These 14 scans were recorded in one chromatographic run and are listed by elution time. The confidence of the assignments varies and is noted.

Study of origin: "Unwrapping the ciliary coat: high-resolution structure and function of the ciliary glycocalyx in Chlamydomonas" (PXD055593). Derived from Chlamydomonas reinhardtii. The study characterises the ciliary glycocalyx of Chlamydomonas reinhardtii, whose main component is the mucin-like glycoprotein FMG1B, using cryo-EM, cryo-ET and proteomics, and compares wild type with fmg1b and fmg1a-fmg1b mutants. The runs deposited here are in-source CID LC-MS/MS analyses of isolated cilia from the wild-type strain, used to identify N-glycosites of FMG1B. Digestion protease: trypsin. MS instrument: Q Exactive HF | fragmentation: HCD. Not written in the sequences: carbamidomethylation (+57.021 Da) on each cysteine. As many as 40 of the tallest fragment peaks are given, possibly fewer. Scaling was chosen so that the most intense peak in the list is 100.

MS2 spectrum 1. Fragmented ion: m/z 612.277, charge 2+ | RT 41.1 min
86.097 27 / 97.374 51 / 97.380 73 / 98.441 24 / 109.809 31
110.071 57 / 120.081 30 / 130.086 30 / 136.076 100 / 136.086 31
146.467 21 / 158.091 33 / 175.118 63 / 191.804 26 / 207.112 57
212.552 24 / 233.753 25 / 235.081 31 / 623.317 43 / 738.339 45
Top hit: AYNHDTEAFR
Confidence: moderate, 80%
Other possibilities: none
Observed mass: 1222.539 Da
Peaks accounted for:
Imm-Y	136.076
y1	175.118
a2	207.112
Imm-H	110.071
y6	738.339
y5	623.317
y1-NH3	158.091
Imm-F	120.081

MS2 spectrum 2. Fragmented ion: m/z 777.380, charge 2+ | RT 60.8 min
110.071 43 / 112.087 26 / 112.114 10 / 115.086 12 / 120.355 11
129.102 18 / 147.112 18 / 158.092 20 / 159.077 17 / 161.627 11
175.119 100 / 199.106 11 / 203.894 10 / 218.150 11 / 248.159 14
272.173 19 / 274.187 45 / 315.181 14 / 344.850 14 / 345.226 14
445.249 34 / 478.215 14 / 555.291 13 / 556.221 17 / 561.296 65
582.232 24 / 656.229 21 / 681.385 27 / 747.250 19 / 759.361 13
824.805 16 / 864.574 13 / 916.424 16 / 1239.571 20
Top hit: SARPPEPCVDAAQR
Confidence: moderate, 75%
Other possibilities: none
Observed mass: 1552.745 Da
Peaks accounted for:
y1	175.119
y4	445.249
Imm-R-NH3	112.087
y1-NH3	158.092
y11	1239.571
b2	159.077
y8	916.424
b3	315.181

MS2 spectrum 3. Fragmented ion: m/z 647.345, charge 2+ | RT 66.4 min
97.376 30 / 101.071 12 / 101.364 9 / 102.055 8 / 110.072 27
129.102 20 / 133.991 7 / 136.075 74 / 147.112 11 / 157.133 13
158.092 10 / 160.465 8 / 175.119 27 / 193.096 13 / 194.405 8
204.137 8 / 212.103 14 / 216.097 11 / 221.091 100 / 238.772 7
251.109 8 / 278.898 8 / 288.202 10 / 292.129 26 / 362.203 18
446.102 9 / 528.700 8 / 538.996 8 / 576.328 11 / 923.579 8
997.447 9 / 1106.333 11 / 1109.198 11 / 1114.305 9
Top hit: YGAIGQQTLSQK
Confidence: moderate, 75%
Other possibilities: none
Observed mass: 1292.675 Da
Peaks accounted for:
b2	221.091
Imm-Y	136.075
b3	292.129
y1-H2O	129.102
y3	362.203
a2	193.096
Imm-Q	101.071
y5	576.328
y1	147.112
internal SQ	216.097

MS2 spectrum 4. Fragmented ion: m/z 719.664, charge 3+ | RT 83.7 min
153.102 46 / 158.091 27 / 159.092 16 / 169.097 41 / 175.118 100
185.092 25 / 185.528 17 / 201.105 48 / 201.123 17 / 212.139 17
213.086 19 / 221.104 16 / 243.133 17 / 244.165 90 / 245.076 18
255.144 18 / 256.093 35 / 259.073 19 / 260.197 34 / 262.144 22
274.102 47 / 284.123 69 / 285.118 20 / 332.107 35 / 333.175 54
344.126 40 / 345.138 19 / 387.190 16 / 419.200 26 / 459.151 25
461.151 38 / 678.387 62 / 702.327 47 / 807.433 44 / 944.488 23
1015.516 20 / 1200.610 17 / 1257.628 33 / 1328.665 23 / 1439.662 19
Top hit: PADPMDDSAGGGAAHEGVALYR
Confidence: high, 90%
Other possibilities: none
Explained intensity: 45% | Cleavages seen: 9 of 21 | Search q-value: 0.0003 | Observed mass: 2155.970 Da
Peaks accounted for:
y1	175.118
b3	284.123
y6	678.387
internal DSA	274.102
y7	807.433
b2	169.097
internal DPM	344.126
internal DSA-H2O	256.093
y13	1257.628
y1-NH3	158.091
internal DPMD	459.151
y8	944.488
y14	1328.665
y12	1200.610

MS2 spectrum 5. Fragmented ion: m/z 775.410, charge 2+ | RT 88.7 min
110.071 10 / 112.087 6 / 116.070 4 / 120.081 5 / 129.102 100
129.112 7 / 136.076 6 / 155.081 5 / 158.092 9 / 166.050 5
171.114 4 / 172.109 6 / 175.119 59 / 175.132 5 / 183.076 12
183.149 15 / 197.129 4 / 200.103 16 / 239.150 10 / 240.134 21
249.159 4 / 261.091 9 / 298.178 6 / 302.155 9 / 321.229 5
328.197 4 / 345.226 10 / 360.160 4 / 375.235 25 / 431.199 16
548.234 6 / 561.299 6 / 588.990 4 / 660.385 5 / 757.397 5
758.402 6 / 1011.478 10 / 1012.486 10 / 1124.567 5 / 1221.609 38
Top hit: AQKPLSSFEADISR via the M+1 peak
Confidence: very high, 99%
Other possibilities: none
Explained intensity: 45% | Cleavages seen: 7 of 13 | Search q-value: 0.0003 | Observed mass: 1548.805 Da (M+1 peak)
Peaks accounted for:
y1	175.119
y11	1221.609
y3	375.235
b2	200.103
b2-NH3	183.076
y9 isotope	1012.486
y9	1011.478
y1-NH3	158.092
Imm-R	129.112
a2	172.109
y5	561.299
internal PLS	298.178
Imm-R-NH3	112.087
y10	1124.567
Imm-F	120.081
b3	328.197

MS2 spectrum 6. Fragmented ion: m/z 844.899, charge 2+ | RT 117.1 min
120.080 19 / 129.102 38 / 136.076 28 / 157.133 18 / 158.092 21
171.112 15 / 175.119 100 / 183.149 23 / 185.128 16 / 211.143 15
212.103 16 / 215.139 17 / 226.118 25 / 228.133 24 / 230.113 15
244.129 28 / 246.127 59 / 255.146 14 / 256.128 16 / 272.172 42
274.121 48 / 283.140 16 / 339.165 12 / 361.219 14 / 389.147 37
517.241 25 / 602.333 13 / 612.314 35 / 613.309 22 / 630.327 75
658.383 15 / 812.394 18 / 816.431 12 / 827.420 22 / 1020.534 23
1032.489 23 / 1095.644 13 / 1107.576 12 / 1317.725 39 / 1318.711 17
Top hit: PTGTYHGDSDLQLER
Confidence: low, 60%
Other possibilities: none
Observed mass: 1687.783 Da
Peaks accounted for:
y1	175.119
Imm-Y	136.076
a3	228.133
y9	1032.489
y1-NH3	158.092
b3	256.128
a2	171.112
y5	658.383
b4-H2O	339.165

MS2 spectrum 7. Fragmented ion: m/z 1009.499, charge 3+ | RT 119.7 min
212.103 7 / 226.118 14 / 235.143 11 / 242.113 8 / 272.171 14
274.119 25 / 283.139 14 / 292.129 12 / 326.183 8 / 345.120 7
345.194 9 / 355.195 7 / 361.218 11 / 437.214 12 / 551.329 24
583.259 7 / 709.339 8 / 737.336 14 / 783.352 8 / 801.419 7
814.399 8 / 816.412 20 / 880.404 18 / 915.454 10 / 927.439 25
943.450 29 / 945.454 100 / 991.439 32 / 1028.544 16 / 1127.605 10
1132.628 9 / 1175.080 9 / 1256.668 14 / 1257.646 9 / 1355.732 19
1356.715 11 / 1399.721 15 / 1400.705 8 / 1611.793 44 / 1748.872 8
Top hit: FGSVGSAAPGPGQYHPDAVASLEYDTFKR via the M+2 peak
Confidence: low, 60%
Other possibilities: none
Observed mass: 3025.475 Da (M+2 peak)
Peaks accounted for:
y14	1611.793
b3-H2O	274.119
y4	551.329
y12	1399.721
internal PGQ	283.139
internal APG	226.118
b3	292.129
internal PGPGQ	437.214
y15	1748.872
internal PGQYH	583.259
internal GPG	212.103

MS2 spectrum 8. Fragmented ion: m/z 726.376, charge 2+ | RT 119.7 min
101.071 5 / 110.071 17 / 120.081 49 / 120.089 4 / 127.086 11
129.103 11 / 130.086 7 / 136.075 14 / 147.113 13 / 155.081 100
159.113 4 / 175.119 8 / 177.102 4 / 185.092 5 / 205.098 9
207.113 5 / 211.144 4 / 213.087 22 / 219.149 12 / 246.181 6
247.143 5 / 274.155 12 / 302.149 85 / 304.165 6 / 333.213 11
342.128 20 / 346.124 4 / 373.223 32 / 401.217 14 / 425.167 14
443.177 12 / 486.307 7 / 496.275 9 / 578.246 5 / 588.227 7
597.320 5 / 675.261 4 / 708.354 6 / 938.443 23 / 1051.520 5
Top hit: PGFVLPDETYSVK
Confidence: very high, 99%
Other possibilities: none
Explained intensity: 87% | Cleavages seen: 9 of 12 | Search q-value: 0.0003 | Observed mass: 1450.737 Da
Peaks accounted for:
b2	155.081
b3	302.149
Imm-F	120.081
a4	373.223
y8	938.443
internal PD	213.087
internal PDE	342.128
b4	401.217
Imm-Y	136.075
y1	147.113
internal FV-CO	219.149
internal PDET	443.177
a3	274.155
y3	333.213
a2	127.086
y1-H2O	129.103
internal GF	205.098
y4	496.275
y1-NH3	130.086
y2	246.181
internal GFV	304.165
y6-H2O	708.354
y5	597.320
internal FV	247.143
internal PD-CO	185.092
y9	1051.520
internal LP	211.144
internal DET	346.124
internal GF-CO	177.102

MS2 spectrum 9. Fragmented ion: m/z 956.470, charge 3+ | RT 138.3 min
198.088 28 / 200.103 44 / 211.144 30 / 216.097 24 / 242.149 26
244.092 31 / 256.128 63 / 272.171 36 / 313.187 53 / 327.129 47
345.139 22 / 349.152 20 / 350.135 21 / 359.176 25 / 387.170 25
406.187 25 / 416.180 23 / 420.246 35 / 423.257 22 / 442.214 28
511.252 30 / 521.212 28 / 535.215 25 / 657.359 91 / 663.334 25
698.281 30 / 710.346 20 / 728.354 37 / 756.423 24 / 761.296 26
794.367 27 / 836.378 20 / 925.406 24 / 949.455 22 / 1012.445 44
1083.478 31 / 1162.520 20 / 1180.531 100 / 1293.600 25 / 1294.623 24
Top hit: IAQATDGALASGAMGTGVLPASMMQDTATK via the M+2 peak
Confidence: high, 90%
Other possibilities: none
Explained intensity: 54% | Cleavages seen: 10 of 29 | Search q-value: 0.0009 | Observed mass: 2866.388 Da (M+2 peak)
Peaks accounted for:
y11	1180.531
internal PAS	256.128
b3	313.187
internal QDT-H2O	327.129
y9	1012.445
b8	728.354
y4	420.246
y10	1083.478
internal DGA	244.092
internal ASG-H2O	198.088
y7	794.367
internal GAL	242.149
y6	663.334
internal PASM	387.170
y12	1293.600
y8	925.406
internal ASG	216.097
internal QDT	345.139
b8-H2O	710.346
y11-H2O	1162.520

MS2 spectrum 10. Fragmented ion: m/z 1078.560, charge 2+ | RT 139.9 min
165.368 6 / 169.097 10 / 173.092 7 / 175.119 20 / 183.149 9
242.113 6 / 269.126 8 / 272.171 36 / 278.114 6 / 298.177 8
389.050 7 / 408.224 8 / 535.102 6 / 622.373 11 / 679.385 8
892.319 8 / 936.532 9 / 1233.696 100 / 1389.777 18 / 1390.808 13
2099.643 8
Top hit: ATYGGAGGMGVPSLGSLGPPGVPR via the M+1 peak
Confidence: high, 90%
Other possibilities: none
Explained intensity: 71% | Cleavages seen: 8 of 23 | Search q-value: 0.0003 | Observed mass: 2155.105 Da (M+1 peak)
Peaks accounted for:
y13	1233.696
y2	272.171
y1	175.119
y15	1389.777
y6	622.373
y10	936.532
internal PSL	298.177
y7	679.385
b2	173.092
internal YGG	278.114

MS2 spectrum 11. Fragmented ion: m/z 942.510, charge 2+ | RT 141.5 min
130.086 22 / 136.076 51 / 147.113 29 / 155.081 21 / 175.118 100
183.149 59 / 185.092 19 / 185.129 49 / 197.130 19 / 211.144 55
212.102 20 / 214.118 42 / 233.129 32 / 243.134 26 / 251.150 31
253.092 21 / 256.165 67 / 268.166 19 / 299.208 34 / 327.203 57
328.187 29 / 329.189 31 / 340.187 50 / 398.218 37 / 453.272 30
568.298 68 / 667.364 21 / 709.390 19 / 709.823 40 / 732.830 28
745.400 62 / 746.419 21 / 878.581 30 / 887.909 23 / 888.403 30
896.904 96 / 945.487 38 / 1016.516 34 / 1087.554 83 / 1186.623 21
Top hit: LAAALEQVAAAEPSLAAMR via the M+1 peak
Confidence: very high, 98%
Other possibilities: none
Explained intensity: 38% | Cleavages seen: 9 of 18 | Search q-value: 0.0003 | Observed mass: 1883.005 Da (M+1 peak)
Peaks accounted for:
y1	175.118
y11	1087.554
b3	256.165
y7	745.400
b4	327.203
b2	185.129
internal AAA	214.118
y9	945.487
a4	299.208
y10	1016.516
y12	1186.623

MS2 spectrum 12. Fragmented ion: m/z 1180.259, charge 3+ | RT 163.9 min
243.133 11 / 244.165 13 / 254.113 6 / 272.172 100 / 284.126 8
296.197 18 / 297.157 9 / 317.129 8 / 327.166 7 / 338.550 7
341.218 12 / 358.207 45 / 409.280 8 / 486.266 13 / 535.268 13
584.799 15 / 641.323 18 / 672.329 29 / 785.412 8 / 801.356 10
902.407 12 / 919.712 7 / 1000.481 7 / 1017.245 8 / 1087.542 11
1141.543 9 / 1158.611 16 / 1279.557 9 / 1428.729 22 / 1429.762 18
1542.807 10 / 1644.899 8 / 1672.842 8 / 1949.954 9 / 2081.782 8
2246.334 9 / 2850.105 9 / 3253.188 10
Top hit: RITDADIQSSVLEIMGQNVSTTYITCPADPNK via the M+1 peak
Confidence: moderate, 80%
Other possibilities: RITDADIQSSVLEIMGQN(deam)VSTTYITCPADPNK - very low, 5%
Observed mass: 3537.755 Da (M+1 peak)
Peaks accounted for (top candidate):
y3	358.207
b6	672.329
b13	1428.729
y6	641.323
b11-H2O++	584.799
b4	486.266
b10-H2O++	535.268
y8	902.407
b10	1087.542
y7	801.356
internal MGQ	317.129
b7	785.412
b15	1672.842

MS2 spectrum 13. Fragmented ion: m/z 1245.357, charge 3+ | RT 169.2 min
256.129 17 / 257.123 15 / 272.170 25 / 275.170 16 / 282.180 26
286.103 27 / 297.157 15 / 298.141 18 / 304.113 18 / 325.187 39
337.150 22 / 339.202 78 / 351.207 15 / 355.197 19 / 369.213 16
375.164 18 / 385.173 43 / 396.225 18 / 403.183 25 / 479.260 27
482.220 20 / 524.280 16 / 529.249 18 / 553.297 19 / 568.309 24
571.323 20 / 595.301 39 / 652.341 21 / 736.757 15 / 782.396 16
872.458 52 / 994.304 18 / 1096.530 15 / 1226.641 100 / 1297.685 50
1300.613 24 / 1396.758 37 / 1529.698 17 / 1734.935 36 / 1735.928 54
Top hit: VDIPQVAQQPIAGLPALSAQPQIVAPSAVPNGSLAASR via the M+2 peak
Confidence: low, 40%
Other possibilities: VDIPQVAQQPIAGLPALSAQPQ(deam)IVAPSAVPNGSLAASR via the M+1 peak - very low, 5%
Observed mass: 3733.049 Da (M+2 peak)
Peaks accounted for (top candidate):
y13	1226.641
internal IPQ	339.202
y18 isotope	1735.928
y9	872.458
y14	1297.685
internal PQV	325.187
y15	1396.758
y18	1734.935
internal PIA	282.180
internal PALSAQ	568.309
internal PQVAQQ	652.341
b5	553.297
internal VAPS	355.197
internal PQVA	396.225
internal APS	256.129
internal PALS	369.213
internal PQVAQ	524.280
internal AQP	297.157

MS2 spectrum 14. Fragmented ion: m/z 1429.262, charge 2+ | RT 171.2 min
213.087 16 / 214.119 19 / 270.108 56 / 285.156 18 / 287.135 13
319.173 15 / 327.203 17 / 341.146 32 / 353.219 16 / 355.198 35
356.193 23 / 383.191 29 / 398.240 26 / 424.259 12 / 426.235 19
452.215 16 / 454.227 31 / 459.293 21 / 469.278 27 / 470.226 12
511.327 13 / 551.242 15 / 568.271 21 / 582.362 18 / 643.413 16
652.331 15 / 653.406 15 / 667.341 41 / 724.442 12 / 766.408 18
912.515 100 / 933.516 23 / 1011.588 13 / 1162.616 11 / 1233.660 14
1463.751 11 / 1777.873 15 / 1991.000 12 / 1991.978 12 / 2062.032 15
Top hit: AAAAALLAAAANVNAETEAGATPLYAAVSGR via the M+1 peak
Confidence: very high, 98%
Other possibilities: none
Explained intensity: 29% | Cleavages seen: 14 of 30 | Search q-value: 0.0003 | Observed mass: 2856.509 Da (M+1 peak)
Peaks accounted for:
b6	469.278
y9	933.516
b5	356.193
b3	214.119
b4	285.156
b7	582.362
internal AAAL	327.203
y21	2062.032
y18	1777.873
y3	319.173
y13	1233.660
b9	724.442
y20	1991.000
y12	1162.616
y15	1463.751